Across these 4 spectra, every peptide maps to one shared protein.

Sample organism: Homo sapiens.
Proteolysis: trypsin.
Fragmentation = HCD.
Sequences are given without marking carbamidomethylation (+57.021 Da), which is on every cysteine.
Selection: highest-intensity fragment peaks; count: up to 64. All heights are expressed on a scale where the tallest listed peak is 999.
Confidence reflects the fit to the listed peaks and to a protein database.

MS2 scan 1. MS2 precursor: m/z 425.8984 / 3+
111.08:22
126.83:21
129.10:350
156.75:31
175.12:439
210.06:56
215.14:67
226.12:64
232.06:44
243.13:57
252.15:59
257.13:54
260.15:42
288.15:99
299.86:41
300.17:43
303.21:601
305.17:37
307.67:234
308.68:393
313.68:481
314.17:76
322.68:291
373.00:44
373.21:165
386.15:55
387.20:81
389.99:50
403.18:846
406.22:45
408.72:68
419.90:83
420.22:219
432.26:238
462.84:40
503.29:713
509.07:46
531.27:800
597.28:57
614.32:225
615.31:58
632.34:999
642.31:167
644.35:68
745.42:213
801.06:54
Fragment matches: 175.12 (y1+); 303.21 (y2+); 432.26 (y3+); 503.29 (y4+); 252.15 (y4++); 632.34 (y5+); 745.42 (y6+); 373.21 (y6++); 288.15 (b2+); 403.18 (b3+); 531.27 (b4+); 644.35 (b5+); 322.68 (b5++); 387.20 (b6++); 614.32 (y5-H2O+); 615.31 (y5-NH3+); 307.67 (y5-H2O++); 386.15 (b3-NH3+); 257.13 (b4-H2O++); 313.68 (b5-H2O++); 314.17 (b5-NH3++); 260.15 (a2+); 419.90 (p-H2O+++); 420.22 (p-NH3+++)
Peptide: RMDKLEAEKR
Certainty: 99%
Close rivals: n/a

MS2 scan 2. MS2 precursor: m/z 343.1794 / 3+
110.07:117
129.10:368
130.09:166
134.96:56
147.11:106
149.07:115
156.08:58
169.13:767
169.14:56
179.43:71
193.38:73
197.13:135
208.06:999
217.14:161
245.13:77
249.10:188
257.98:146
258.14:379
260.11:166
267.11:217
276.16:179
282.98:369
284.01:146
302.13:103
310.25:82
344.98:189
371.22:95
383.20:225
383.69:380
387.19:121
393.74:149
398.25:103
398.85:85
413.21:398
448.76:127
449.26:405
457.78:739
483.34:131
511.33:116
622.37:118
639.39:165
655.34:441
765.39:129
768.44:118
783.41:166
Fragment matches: 147.11 (y1+); 276.16 (y2+); 413.21 (y3+); 655.34 (y5+); 783.41 (y6+); 245.13 (b2+); 129.10 (y1-H2O+); 130.09 (y1-NH3+); 258.14 (y2-H2O+); 765.39 (y6-H2O+); 383.20 (y6-H2O++); 383.69 (y6-NH3++); 217.14 (a2+); 110.07 (Imm-H)
Peptide: LMQLQ(deam)HEK
Certainty: 95%
Close rivals: n/a

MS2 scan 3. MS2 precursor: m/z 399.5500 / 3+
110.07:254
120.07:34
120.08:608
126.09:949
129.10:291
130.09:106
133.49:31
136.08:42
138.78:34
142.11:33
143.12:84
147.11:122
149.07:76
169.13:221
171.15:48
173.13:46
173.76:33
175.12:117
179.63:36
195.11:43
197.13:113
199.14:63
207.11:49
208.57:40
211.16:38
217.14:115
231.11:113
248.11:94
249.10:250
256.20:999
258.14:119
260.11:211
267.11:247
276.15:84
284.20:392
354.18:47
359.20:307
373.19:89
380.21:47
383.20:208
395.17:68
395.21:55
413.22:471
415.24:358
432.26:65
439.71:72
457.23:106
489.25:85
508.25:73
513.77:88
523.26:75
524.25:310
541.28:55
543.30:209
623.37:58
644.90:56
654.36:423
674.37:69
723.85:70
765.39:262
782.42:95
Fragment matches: 147.11 (y1+); 276.15 (y2+); 413.22 (y3+); 207.11 (y3++); 541.28 (y4+); 654.36 (y5+); 782.42 (y6+); 457.23 (y7++); 513.77 (y8++); 284.20 (b2+); 415.24 (b3+); 543.30 (b4+); 129.10 (y1-H2O+); 130.09 (y1-NH3+); 258.14 (y2-H2O+); 395.21 (y3-H2O+); 523.26 (y4-H2O+); 524.25 (y4-NH3+); 765.39 (y6-NH3+); 383.20 (y6-NH3++); 143.12 (a1+); 256.20 (a2+); 249.10 (int(HE-H2O)); 260.11 (int(MQ)); 267.11 (int(HE)); 373.19 (int(LMQ)); 395.17 (int(QHE)); 508.25 (int(LQHE)); 110.07 (Imm-H)
Peptide: (ac)-KLMQLQHEK
Certainty: 85%
Close rivals: n/a

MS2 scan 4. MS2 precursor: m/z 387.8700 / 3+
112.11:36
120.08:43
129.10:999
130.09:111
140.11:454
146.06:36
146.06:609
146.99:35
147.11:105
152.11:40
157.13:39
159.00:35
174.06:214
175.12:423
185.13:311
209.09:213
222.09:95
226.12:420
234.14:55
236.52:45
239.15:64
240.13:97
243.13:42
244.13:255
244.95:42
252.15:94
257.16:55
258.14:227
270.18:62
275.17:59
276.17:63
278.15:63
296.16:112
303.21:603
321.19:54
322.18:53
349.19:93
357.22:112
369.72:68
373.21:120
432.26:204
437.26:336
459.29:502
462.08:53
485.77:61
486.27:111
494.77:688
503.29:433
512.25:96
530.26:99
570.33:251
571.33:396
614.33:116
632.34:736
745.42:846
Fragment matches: 175.12 (y1+); 303.21 (y2+); 152.11 (y2++); 432.26 (y3+); 503.29 (y4+); 252.15 (y4++); 632.34 (y5+); 745.42 (y6+); 373.21 (y6++); 437.26 (y7++); 494.77 (y8++); 174.06 (b1+); 209.09 (b3++); 530.26 (b4+); 486.27 (y4-NH3+); 614.33 (y5-H2O+); 485.77 (y8-H2O++); 512.25 (b4-H2O+); 146.06 (a1+); 240.13 (int(EK-H2O)); 243.13 (int(LE)); 244.13 (int(DK)); 258.14 (int(EK)); 357.22 (int(DKL))
Peptide: (ac)-MDKLEAEKR
Certainty: 99%
Close rivals: n/a

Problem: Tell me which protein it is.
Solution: Coiled-coil domain-containing protein 6 (CCDC6, Q16204).

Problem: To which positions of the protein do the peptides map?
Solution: KLMQLQHEK (148-156), LMQLQHEK (149-156), RMDKLEAEKR (220-229), MDKLEAEKR (221-229).

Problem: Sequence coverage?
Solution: They account for 19 of the protein's 474 residues (4%).